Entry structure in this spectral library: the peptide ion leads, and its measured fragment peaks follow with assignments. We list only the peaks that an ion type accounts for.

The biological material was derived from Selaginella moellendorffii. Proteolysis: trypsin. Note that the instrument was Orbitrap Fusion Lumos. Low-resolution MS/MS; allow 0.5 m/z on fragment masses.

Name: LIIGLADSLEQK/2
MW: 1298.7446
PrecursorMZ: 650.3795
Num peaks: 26
227.3 9 b2
386.3 10 y3-H2O
404.4 11 y3
510.5 17 b5
517.5 8 y4
537.5 100 y10^2+
581.6 17 b6
604.5 15 y5
641.3 41 precursor-H2O^2+
696.6 8 b7
719.5 34 y6
720.6 10 y6 iso1
783.6 14 b8
784.7 6 b8 iso1
790.6 57 y7
791.7 18 y7 iso1
878.8 8 b9-H2O
896.8 13 b9
903.7 10 y8
960.7 64 y9
961.7 18 y9 iso1
1025.8 12 b10
1056.7 7 y10-NH3
1073.8 69 y10
1074.8 24 y10 iso1
1153.8 10 b11
ID confidence: almost certain